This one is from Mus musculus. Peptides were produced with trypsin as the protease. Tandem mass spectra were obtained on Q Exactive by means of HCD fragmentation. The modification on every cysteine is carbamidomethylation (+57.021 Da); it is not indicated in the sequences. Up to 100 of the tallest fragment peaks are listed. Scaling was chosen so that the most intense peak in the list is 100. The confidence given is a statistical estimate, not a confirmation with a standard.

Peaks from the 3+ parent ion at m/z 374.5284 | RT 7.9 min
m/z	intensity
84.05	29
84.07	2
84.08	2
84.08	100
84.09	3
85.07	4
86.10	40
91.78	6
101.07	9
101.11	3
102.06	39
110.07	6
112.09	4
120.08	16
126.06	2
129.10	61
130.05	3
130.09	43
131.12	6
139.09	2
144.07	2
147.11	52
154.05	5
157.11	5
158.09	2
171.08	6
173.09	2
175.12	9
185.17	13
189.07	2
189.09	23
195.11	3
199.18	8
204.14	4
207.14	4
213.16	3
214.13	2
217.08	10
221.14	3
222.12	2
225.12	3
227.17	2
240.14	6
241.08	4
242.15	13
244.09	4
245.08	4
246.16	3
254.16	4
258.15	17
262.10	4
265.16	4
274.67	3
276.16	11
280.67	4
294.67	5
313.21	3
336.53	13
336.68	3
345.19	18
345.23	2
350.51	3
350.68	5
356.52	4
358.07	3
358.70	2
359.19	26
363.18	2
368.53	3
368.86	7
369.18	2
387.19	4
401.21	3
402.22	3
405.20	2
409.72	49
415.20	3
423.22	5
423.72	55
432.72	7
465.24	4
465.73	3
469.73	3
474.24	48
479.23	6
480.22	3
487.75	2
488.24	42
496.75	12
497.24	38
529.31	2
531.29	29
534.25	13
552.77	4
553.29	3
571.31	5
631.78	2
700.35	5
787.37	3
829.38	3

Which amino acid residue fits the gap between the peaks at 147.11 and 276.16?
The residue matching the gap of 129.05 is glutamate (E), residue mass 129.04.

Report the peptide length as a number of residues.
8 residues.

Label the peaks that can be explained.
y1 +K = 147.11, y2 +E = 276.16, y3 +E = 405.20, b2 +RR = 313.21, b2^2 = 157.11, b3^2 +Q = 221.14, b4^2 +F = 294.67, b5^2 +E = 359.19, b6^2 +E = 423.72, b7^2 +E = 488.24, y1-18 = 129.10, y1-17 = 130.09, y2-18 = 258.15, y3-18 = 387.19, y7-18^2 = 474.24, b4-17 = 571.31, b5-17 = 700.35, b5-17^2 = 350.68, b6-17^2 = 415.20, b7-18^2 = 479.23, prec-18^3 = 368.53, prec-17^3 = 368.86, Imm-E-18 = 84.05, Imm-K-17 = 84.08, Imm-Q = 101.07, Imm-K = 101.11, Imm-E = 102.06, Imm-R-17 = 112.09, Imm-F = 120.08

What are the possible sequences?
RRQFEEEK
Reliability: firm
Other candidates: n/a

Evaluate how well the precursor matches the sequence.
The calculated m/z comes out at 374.5281, for an error of +0.8 ppm.

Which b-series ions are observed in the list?
b2, b3, b4, b5, b6 and b7.